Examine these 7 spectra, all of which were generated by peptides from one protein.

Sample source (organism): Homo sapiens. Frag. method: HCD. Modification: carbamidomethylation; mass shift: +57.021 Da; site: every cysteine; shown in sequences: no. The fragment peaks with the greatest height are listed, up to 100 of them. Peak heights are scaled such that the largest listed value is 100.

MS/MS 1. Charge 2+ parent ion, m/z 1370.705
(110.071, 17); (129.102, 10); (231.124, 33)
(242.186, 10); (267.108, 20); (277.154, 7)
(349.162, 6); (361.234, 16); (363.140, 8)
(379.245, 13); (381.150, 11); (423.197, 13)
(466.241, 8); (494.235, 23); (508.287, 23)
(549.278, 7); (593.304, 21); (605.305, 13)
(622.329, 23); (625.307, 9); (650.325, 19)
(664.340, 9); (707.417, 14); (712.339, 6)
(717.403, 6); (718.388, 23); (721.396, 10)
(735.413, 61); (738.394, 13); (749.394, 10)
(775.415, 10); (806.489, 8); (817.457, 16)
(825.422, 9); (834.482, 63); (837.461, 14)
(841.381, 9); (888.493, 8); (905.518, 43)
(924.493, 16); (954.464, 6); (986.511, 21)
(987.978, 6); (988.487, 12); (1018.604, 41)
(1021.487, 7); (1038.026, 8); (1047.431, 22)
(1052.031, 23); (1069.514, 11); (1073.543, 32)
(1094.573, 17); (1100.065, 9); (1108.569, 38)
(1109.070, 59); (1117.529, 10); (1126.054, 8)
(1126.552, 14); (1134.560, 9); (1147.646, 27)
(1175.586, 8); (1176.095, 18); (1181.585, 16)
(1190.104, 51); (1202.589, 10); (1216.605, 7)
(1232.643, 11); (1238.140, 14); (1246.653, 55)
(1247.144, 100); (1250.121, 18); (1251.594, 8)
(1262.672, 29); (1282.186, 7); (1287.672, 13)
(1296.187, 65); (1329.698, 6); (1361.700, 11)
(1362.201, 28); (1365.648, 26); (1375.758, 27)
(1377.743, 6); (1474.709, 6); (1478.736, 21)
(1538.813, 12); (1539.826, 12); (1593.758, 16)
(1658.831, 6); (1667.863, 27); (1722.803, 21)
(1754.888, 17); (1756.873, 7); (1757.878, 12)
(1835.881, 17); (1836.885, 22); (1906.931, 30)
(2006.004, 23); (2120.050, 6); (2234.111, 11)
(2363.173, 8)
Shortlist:
* IKHENIVALEDIYESPNHLYLVM - very strong, 99%
What each peak is: 775.415 y6, 986.511 y8, 1073.543 y9, 1202.589 y10, 1365.648 y11, 1478.736 y12, 1593.758 y13, 1722.803 y14, 1835.881 y15, 1906.931 y16, 2006.004 y17, 1181.585 y20++, 1250.121 y21++, 242.186 b2, 379.245 b3, 508.287 b4, 622.329 b5, 735.413 b6, 834.482 b7, 905.518 b8, 1018.604 b9, 1147.646 b10, 1262.672 b11, 1375.758 b12, 1538.813 b13, 1667.863 b14, 1754.888 b15, 1052.031 b18++, 1108.569 b19++, 1190.104 b20++, 1246.653 b21++, 1296.187 b22++, 361.234 b3-H2O, 605.305 b5-NH3, 717.403 b6-H2O, 718.388 b6-NH3, 817.457 b7-NH3, 888.493 b8-NH3, 825.422 b14-H2O++, 1100.065 b19-NH3++, 1238.140 b21-NH3++, 1287.672 b22-NH3++, 707.417 a6, 806.489 a7, 1361.700 parent-H2O++, 1362.201 parent-NH3++, 267.108 internal HE, 277.154 internal IY, 349.162 internal PNH, 363.140 internal HEN-H2O, 381.150 internal HEN, 494.235 internal HENI, 625.307 internal PNHLY, 738.394 internal PNHLYL, 110.071 imm. H, 1109.070 b19++ iso1, 1247.144 b21++ iso1, 1539.826 b13 iso1, 1836.885 y15 iso1

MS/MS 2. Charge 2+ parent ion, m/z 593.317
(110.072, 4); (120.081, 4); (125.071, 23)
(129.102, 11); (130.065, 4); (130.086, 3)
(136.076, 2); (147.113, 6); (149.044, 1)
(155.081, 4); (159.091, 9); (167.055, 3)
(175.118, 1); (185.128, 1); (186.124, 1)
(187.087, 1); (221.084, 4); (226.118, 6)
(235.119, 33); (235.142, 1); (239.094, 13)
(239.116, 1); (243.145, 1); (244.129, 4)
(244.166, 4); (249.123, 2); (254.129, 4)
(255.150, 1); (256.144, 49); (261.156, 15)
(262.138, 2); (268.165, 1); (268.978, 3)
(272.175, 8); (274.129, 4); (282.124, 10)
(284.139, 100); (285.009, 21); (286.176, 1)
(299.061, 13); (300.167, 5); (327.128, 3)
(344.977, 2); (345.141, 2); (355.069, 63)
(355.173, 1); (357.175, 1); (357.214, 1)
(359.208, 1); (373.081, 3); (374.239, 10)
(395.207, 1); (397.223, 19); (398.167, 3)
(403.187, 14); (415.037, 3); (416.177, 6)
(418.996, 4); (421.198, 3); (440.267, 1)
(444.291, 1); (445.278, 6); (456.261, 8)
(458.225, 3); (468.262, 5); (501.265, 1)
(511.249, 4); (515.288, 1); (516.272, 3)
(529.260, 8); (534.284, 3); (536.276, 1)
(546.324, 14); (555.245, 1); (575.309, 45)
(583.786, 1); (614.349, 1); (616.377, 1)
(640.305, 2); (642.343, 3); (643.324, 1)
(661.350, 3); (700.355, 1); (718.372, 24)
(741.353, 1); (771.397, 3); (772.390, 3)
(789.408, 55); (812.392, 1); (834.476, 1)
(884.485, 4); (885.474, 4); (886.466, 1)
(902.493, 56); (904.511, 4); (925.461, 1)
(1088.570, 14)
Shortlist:
* PWIAGDTALNK - very strong, 99%
What each peak is: 147.113 y1, 261.156 y2, 374.239 y3, 445.278 y4, 546.324 y5, 661.350 y6, 718.372 y7, 789.408 y8, 395.207 y8++, 902.493 y9, 1088.570 y10, 284.139 b2, 397.223 b3, 468.262 b4, 640.305 b6, 741.353 b7, 812.392 b8, 129.102 y1-H2O, 130.086 y1-NH3, 243.145 y2-H2O, 244.129 y2-NH3, 357.214 y3-NH3, 700.355 y7-H2O, 771.397 y8-H2O, 884.485 y9-H2O, 885.474 y9-NH3, 536.276 y10-NH3++, 256.144 a2, 440.267 a4, 185.128 internal IA, 268.165 internal TAL-H2O, 272.175 internal WI-CO, 286.176 internal TAL, 300.167 internal WI, 345.141 internal AGDT, 357.175 internal IAGD, 159.091 imm. W

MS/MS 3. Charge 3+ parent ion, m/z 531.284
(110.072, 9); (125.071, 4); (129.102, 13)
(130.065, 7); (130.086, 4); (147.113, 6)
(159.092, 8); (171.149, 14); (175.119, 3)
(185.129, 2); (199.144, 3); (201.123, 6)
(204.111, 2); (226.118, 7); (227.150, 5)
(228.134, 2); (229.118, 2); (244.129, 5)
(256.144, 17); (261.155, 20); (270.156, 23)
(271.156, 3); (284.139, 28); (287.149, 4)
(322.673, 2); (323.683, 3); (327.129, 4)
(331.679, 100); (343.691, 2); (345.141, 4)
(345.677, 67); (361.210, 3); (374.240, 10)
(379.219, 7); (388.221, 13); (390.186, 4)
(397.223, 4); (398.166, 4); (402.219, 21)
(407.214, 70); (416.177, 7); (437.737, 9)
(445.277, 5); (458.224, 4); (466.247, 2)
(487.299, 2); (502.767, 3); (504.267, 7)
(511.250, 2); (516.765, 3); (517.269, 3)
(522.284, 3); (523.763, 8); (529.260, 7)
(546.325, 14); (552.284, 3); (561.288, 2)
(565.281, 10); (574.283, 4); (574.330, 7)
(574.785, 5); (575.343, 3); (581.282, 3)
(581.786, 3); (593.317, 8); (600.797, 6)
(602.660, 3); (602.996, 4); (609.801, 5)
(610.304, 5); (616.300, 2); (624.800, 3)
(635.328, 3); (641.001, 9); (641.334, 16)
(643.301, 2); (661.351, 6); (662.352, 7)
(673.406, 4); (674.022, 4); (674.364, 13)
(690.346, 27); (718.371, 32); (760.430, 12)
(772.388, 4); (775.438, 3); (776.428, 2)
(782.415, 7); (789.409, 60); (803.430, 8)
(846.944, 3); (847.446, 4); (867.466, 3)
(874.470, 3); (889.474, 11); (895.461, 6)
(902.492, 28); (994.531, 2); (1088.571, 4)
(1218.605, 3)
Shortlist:
* [Acetyl]-ARHPWIAGDTALNK - very strong, 99%
What each peak is: 147.113 y1, 261.155 y2, 374.240 y3, 445.277 y4, 546.325 y5, 661.351 y6, 718.371 y7, 789.409 y8, 902.492 y9, 1088.571 y10, 593.317 y11++, 270.156 b2, 407.214 b3, 204.111 b3++, 504.267 b4, 690.346 b5, 345.677 b5++, 803.430 b6, 402.219 b6++, 874.470 b7, 437.737 b7++, 466.247 b8++, 523.763 b9++, 574.283 b10++, 1218.605 b11, 609.801 b11++, 129.102 y1-H2O, 130.086 y1-NH3, 244.129 y2-NH3, 772.388 y8-NH3, 390.186 b3-NH3, 565.281 b10-H2O++, 600.797 b11-H2O++, 379.219 a3, 662.352 a5, 775.438 a6, 185.129 internal IA, 228.134 internal LN, 256.144 internal PW-CO, 284.139 internal PW, 345.141 internal AGDT, 397.223 internal PWI, 110.072 imm. H, 159.092 imm. W, 574.785 b10++ iso1, 610.304 b11++ iso1

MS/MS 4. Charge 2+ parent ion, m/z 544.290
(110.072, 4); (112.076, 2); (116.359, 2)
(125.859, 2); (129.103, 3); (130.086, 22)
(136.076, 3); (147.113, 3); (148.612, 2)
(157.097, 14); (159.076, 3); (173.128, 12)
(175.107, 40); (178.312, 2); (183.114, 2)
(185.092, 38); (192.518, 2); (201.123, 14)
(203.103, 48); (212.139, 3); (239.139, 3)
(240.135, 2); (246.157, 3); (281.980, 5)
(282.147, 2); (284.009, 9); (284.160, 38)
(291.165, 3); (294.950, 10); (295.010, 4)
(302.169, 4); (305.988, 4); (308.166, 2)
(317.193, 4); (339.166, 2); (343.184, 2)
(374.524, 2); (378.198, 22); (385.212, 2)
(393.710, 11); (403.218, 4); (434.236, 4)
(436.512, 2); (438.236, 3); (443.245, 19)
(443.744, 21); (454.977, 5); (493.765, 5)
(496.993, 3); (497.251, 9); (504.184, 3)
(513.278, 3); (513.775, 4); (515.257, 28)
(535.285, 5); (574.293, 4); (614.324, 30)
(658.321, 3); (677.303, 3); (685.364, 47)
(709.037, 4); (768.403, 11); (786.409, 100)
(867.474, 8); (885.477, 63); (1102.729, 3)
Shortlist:
* TTVTAVHSGSK - very strong, 99%
What each peak is: 147.113 y1, 291.165 y3, 378.198 y4, 515.257 y5, 614.324 y6, 685.364 y7, 343.184 y7++, 786.409 y8, 393.710 y8++, 885.477 y9, 443.245 y9++, 493.765 y10++, 203.103 b2, 302.169 b3, 403.218 b4, 129.103 y1-H2O, 130.086 y1-NH3, 497.251 y5-H2O, 768.403 y8-H2O, 867.474 y9-H2O, 434.236 y9-H2O++, 185.092 b2-H2O, 284.160 b3-H2O, 175.107 a2, 535.285 parent-H2O++, 173.128 internal TV-CO, 183.114 internal TV-H2O, 201.123 internal TV, 110.072 imm. H, 443.744 y9++ iso1

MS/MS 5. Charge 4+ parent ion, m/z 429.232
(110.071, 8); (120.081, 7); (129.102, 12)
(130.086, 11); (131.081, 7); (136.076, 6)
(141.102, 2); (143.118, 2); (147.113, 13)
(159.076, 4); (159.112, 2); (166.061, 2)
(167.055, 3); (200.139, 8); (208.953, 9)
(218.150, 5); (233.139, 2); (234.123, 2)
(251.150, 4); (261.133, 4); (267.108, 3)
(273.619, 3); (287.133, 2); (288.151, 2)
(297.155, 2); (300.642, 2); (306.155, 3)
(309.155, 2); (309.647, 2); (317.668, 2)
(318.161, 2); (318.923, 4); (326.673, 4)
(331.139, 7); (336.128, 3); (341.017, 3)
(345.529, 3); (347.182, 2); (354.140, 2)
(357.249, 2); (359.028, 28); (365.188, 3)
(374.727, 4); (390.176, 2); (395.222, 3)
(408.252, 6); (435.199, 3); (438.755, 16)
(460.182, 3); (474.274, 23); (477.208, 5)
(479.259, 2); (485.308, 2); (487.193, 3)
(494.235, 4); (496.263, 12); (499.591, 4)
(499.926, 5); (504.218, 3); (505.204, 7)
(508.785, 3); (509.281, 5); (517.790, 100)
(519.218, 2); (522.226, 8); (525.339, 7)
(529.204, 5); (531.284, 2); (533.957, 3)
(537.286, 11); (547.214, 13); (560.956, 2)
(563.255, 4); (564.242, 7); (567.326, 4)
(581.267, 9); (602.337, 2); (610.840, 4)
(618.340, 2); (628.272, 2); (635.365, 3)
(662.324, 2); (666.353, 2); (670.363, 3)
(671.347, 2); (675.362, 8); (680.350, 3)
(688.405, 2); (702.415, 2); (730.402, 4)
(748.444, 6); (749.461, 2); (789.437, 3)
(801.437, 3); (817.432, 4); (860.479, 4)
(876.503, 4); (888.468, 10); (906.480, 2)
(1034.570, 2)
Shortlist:
* NIHESVSAQIRKNFA - very strong, 99%
What each peak is: 479.259 y4, 635.365 y5, 748.444 y6, 374.727 y6++, 876.503 y7, 438.755 y7++, 474.274 y8++, 1034.570 y9, 517.790 y9++, 345.529 y9+++, 567.326 y10++, 610.840 y11++, 675.362 y12++, 496.263 y13+++, 533.957 y14+++, 494.235 b4, 581.267 b5, 508.785 y9-H2O++, 509.281 y9-NH3++, 666.353 y12-H2O++, 347.182 b3-H2O, 477.208 b4-NH3, 563.255 b5-H2O, 564.242 b5-NH3, 662.324 b6-H2O, 200.139 a2, 131.081 internal SA-CO, 159.076 internal SA, 251.150 internal IH, 267.108 internal HE, 287.133 internal SAQ, 336.128 internal HES-H2O, 354.140 internal HES, 110.071 imm. H, 120.081 imm. F

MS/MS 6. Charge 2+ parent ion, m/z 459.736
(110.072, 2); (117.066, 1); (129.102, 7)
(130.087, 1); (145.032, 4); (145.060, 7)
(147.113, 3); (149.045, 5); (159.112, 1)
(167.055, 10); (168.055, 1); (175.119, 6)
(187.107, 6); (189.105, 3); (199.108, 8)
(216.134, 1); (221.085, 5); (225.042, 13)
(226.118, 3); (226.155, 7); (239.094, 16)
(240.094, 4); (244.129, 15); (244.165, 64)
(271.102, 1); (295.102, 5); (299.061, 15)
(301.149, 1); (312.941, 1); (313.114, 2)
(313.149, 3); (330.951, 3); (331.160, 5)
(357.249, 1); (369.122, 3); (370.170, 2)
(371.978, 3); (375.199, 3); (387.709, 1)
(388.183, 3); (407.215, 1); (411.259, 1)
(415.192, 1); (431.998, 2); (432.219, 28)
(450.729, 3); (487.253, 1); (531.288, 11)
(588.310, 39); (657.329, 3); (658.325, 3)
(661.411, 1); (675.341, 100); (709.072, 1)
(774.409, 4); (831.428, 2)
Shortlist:
* SGVSGVGAER - very strong, 99%
What each peak is: 175.119 y1, 375.199 y3, 432.219 y4, 531.288 y5, 588.310 y6, 675.341 y7, 774.409 y8, 387.709 y8++, 831.428 y9, 145.060 b2, 244.129 b3, 331.160 b4, 388.183 b5, 487.253 b6, 415.192 y4-NH3, 657.329 y7-H2O, 407.215 y9-H2O++, 226.118 b3-H2O, 313.149 b4-H2O, 370.170 b5-H2O, 117.066 a2, 216.134 a3, 450.729 parent-H2O++, 159.112 internal VS-CO, 187.107 internal VS, 301.149 internal GVSG

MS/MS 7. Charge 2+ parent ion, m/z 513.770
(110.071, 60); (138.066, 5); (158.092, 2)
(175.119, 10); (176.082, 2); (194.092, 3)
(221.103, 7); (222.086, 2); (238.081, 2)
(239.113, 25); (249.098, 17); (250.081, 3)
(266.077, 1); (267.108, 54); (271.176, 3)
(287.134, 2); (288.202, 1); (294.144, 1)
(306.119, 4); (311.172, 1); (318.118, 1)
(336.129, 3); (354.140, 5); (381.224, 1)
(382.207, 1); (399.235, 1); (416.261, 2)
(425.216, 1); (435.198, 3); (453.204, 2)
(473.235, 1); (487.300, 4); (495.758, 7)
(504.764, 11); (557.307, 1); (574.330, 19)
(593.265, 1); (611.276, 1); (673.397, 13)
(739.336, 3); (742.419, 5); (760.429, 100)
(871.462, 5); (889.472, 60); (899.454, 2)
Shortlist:
* HESVSAQIR - very strong, 99%
What each peak is: 175.119 y1, 288.202 y2, 416.261 y3, 487.300 y4, 574.330 y5, 673.397 y6, 760.429 y7, 889.472 y8, 267.108 b2, 354.140 b3, 453.204 b4, 611.276 b6, 739.336 b7, 158.092 y1-NH3, 271.176 y2-NH3, 399.235 y3-NH3, 557.307 y5-NH3, 742.419 y7-H2O, 871.462 y8-H2O, 249.098 b2-H2O, 336.129 b3-H2O, 435.198 b4-H2O, 593.265 b6-H2O, 239.113 a2, 425.216 a4, 504.764 parent-H2O++, 287.134 internal SAQ, 110.071 imm. H

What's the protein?
Calcium/calmodulin-dependent protein kinase type 1D (CAMK1D, Q8IU85).

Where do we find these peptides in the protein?
IKHENIVALEDIYESPNHLYLVM (76-98), ARHPWIAGDTALNK (274-287), PWIAGDTALNK (277-287), NIHESVSAQIRKNFA (288-302), HESVSAQIR (290-298), SGVSGVGAER (361-370), TTVTAVHSGSK (375-385).

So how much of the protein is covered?
73 of 385 residues, which is 19%.